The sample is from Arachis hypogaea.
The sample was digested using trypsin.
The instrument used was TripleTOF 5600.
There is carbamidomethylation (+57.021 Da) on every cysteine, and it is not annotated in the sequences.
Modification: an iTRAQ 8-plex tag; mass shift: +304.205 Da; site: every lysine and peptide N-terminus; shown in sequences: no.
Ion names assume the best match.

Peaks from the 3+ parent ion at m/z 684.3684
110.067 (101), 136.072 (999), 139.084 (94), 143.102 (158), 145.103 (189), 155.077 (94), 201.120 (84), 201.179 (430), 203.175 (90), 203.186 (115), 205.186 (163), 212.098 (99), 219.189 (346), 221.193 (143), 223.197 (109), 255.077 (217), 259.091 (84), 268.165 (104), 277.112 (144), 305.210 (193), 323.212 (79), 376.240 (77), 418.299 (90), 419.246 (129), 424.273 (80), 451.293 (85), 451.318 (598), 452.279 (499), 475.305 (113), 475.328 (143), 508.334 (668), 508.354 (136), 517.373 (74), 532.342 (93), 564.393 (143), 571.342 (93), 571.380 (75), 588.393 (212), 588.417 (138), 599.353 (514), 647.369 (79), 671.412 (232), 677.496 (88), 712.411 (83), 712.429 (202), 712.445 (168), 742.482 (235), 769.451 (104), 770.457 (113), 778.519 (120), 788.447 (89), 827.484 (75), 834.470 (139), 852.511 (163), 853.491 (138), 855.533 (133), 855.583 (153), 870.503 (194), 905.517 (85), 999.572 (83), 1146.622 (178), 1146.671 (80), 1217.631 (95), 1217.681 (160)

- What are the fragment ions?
  451.318 = y1; 508.334 = y2; 671.412 = y3; 834.470 = y4; 905.517 = y5; 452.279 = b1; 599.353 = b2; 712.429 = b3; 769.451 = b4; 870.503 = b5; 1146.622 = b7; 1217.631 = b8; 999.572 = b6-H2O; 305.210 = intact tag

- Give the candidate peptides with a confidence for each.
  {"FFIGTFEAYYGK": "secure"}

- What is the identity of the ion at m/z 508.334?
  For m/z 508.334, the assignment is y2: the last 2 residues (GK), charge 1+.